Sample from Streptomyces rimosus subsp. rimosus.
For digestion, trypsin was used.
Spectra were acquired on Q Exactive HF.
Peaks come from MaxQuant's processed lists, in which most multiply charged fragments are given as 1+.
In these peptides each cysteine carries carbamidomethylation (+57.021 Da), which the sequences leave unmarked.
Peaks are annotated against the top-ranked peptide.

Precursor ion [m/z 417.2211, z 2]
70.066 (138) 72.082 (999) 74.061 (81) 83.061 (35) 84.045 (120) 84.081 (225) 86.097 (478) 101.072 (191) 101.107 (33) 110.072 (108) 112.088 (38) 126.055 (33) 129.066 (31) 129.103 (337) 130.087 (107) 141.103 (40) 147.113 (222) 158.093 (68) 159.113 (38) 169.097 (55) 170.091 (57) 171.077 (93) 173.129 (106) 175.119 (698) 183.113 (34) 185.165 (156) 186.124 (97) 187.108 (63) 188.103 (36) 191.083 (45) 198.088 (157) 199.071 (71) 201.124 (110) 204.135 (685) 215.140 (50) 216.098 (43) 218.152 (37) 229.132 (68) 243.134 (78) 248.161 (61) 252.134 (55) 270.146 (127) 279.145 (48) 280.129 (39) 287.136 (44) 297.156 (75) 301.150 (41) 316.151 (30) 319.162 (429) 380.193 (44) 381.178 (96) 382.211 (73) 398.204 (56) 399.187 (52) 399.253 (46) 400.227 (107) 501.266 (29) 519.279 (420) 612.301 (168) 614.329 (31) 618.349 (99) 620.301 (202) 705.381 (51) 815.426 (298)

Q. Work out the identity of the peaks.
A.
ion	m/z
y1	147.113
y2	204.135
y3	319.162
y5	519.279
y6	618.349
y7	705.381
b2	216.098
y1-H2O	129.103
y1-NH3	130.087
y2-H2O	186.124
y2-NH3	187.108
y3-H2O	301.150
y5-H2O	501.266
b2-H2O	198.088
b2-NH3	199.071
b3-H2O	297.156
b4-H2O	398.204
b4-NH3	399.187
b6-H2O	612.301
a1	101.072
a2	188.103
int. VT-CO	173.129
int. VT-H2O	183.113
int. VT	201.124
int. TVD	316.151
immonium V	72.082
immonium T	74.061
immonium Q-NH3	84.045
immonium K-NH3	84.081
immonium K	101.107

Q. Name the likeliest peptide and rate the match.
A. QSVTVDGK [0.99]

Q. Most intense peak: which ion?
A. Ion immonium V is the peak at m/z 72.082: the immonium ion of valine.

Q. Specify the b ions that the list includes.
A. b2.

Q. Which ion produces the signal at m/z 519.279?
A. You are looking at y5 at m/z 519.279, which corresponds to the last 5 residues (TVDGK), charge 1+.

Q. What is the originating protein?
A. ABC transporter-binding protein (SRIMR7_25510, A0ABY3Z5F7), residues 141 to 148.